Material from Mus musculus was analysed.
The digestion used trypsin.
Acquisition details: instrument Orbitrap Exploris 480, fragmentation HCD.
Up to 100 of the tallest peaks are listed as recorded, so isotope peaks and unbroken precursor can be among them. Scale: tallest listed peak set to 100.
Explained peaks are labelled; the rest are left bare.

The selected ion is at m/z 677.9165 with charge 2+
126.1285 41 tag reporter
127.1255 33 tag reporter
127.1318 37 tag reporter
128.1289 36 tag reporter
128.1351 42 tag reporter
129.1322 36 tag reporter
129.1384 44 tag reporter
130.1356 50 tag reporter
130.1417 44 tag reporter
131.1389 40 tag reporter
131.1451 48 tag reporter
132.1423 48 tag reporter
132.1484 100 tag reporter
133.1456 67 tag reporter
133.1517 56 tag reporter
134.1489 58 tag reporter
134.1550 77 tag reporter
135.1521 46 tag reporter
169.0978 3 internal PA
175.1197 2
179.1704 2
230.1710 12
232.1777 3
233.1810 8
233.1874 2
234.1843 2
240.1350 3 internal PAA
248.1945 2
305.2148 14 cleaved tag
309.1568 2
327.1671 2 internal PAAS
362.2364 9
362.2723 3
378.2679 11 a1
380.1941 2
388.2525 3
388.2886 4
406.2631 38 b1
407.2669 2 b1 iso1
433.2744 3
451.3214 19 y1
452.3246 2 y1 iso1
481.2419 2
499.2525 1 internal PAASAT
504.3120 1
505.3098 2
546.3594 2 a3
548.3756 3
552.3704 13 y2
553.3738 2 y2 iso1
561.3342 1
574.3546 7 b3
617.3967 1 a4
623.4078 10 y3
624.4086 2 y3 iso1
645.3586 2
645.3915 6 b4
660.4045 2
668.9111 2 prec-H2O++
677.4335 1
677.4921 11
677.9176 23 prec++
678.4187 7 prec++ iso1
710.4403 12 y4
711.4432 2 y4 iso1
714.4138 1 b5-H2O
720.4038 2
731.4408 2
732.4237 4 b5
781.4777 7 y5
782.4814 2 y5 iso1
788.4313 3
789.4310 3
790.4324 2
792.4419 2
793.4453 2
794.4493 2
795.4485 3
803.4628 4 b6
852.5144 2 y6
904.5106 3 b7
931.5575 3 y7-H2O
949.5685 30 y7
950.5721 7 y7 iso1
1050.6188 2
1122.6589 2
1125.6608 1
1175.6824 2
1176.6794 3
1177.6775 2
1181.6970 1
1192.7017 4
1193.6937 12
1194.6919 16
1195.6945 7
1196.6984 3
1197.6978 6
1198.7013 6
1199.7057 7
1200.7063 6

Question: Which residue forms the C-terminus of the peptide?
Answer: It is lysine (K).

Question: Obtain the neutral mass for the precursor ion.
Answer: Result 1353.818 Da; calc: (m/z − 1.00728) × 2.

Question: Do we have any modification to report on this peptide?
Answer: Yes, the peptide bears a TMTpro tag on the N-terminus and a TMTpro tag on K8.

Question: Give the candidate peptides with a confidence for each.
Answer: (tmtpro)-TPAASATK(tmtpro), 0.99